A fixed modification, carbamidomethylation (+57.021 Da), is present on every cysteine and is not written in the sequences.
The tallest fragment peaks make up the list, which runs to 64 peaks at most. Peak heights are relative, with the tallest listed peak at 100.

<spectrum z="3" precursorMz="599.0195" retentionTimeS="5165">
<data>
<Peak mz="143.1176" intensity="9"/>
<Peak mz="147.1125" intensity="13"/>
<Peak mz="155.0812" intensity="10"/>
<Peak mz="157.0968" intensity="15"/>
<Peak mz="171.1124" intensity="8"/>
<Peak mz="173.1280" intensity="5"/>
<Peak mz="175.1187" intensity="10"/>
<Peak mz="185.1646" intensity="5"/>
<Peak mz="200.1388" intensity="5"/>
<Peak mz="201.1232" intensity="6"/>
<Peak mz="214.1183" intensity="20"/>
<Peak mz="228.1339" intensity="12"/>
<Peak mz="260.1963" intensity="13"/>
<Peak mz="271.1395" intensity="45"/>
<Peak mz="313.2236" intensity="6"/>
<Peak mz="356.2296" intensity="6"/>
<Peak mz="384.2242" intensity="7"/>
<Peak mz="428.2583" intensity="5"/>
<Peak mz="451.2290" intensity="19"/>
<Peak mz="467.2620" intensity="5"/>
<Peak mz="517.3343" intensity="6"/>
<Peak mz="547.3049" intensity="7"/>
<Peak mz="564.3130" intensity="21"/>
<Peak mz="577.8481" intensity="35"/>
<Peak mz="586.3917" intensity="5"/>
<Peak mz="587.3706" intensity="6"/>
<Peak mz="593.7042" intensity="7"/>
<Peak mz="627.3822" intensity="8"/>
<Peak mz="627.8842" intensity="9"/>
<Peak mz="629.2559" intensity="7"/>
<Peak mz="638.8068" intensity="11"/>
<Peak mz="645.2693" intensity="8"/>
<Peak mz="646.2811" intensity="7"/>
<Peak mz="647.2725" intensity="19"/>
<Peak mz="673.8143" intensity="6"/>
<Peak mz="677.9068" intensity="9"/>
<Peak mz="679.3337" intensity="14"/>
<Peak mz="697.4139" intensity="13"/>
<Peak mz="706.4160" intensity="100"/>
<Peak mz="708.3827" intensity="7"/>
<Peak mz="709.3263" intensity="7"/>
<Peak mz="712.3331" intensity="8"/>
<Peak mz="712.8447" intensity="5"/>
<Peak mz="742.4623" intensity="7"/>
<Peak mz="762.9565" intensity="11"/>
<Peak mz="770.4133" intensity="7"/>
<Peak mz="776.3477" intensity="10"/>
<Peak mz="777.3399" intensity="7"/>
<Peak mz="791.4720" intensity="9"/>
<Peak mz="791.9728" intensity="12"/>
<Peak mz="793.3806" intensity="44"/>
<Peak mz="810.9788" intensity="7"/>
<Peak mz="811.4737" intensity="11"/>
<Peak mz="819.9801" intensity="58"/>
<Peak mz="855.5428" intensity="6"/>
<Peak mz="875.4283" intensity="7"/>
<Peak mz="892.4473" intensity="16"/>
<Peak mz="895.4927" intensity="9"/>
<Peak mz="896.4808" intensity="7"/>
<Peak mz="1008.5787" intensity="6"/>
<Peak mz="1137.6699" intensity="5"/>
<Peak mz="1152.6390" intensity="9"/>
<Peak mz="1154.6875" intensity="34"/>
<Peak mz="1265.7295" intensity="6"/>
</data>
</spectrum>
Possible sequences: {"[Carbamyl]-IGGIGTVPVGRVETGVLK": "near certain, 99%"}
PTMs: carbamylation on the N-terminus
Formula: C79H139N23O24
Theoretical neutral mass: 1794.0363 Da
Cleavages seen: 10 of 17
Observed mass: 1794.037 Da
Order taken from the database: P8-E13, T14-V16
Labelled peaks: 143.1176 (internal GI-CO), 147.1125 (y1+), 157.0968 (b1+), 171.1124 (internal GI), 173.1280 (internal TV-CO), 201.1232 (internal TV), 214.1183 (b2+), 228.1339 (internal GGI), 260.1963 (y2+), 271.1395 (b3+), 356.2296 (a4+), 384.2242 (b4+), 517.3343 (y5+), 577.8481 (y11++), 627.3822 (y12++), 627.8842 (y12++ isotope), 677.9068 (y13++), 697.4139 (y14-H2O++), 706.4160 (y14++), 762.9565 (y15++), 791.4720 (y16++), 791.9728 (y16++ isotope), 810.9788 (y17-H2O++), 811.4737 (y17-NH3++), 819.9801 (y17++), 1137.6699 (y11-NH3+), 1154.6875 (y11+)

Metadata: The biological material was derived from Homo sapiens. Digestion: trypsin. Fragmentation by HCD.